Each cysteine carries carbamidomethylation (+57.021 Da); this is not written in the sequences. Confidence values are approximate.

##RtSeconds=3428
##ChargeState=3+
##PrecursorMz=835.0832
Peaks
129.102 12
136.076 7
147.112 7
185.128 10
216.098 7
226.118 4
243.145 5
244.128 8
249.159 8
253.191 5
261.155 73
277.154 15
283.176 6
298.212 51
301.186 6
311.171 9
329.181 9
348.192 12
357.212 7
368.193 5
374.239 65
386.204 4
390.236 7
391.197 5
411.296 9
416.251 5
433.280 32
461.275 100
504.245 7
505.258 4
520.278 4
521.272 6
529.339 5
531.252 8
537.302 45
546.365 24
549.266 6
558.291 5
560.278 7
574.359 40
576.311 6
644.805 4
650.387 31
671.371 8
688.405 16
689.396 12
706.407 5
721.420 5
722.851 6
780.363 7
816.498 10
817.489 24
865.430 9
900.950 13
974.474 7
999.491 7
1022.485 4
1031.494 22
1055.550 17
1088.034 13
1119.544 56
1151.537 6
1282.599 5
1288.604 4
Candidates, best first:
1. AGSIINM[+15.9949]ASVVGVHGNAGQANYAASK (90%)
Chemical formula: C105H171N33O36S | Mass error: -0.3 ppm | Explained intensity: 17% | Cleavages seen: 10 of 25 | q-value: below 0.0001
Peaks accounted for: 129.102 y(1)-H2O; 136.076 immonium Y; 147.112 y(1); 216.098 b(3); 301.186 a(4); 311.171 b(4)-H2O; 329.181 b(4); 521.272 y(5)-H2O; 644.805 y(13)++; 722.851 y(15)++; 865.430 y(18)++; 900.950 y(19)++; 974.474 y(20)++; 999.491 y(21)-CH4SO++; 1022.485 y(21)-H2O++; 1031.494 y(21)++; 1088.034 y(22)++; 1151.537 y(12); 1288.604 y(13)
Likely co-fragmented peptide: LGNTYPEITQM[+15.9949]QTR, 2+, precursor 834.40. Ions: 386.204 b(4); 549.266 b(5); 780.363 y(6); 1119.544 y(9); 1282.599 y(10)

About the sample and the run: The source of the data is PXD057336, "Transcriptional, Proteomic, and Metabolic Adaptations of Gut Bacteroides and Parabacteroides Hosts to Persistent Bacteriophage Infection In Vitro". The proteins underwent trypsin digestion. Data were collected with HCD fragmentation on Orbitrap Exploris 480.